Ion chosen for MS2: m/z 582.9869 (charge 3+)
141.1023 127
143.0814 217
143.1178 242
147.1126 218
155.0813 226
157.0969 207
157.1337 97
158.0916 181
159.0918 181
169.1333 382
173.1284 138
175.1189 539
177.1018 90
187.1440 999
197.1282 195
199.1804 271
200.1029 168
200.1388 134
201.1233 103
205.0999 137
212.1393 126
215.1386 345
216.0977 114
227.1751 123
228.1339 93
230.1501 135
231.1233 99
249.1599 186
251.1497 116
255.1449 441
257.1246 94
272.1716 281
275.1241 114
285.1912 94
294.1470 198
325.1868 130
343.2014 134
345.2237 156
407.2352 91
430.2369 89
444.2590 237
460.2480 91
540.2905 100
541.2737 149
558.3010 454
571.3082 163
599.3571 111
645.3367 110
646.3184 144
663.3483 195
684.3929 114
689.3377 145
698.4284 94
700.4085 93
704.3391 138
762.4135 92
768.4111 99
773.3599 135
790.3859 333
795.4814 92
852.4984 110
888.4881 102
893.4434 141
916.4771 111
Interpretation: IAKEEIFGPVQQIM[+15.9949]K (confidence 90%)
Mods: oxidation on M14
Calculated monoisotopic mass: 1745.9386 Da
Bonds covered: 9 of 14
Protein match: Aldehyde dehydrogenase 1A1 (ALDH1A1, P15437)
Species: Equus caballus
Fragment assignments: y1 = 147.1126, a2 = 157.1337, y2-CH4SO = 230.1501, y2 = 294.1470, y3 = 407.2352, y7^2 = 430.2369, b5 = 571.3082, y5-NH3 = 646.3184, y5 = 663.3483, b6 = 684.3929, y6 = 762.4135, y8-CH4SO = 852.4984, b8 = 888.4881, y8 = 916.4771

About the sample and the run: Organism(s): Equus caballus. The peptides result from digestion with trypsin. The fragmentation method was HCD.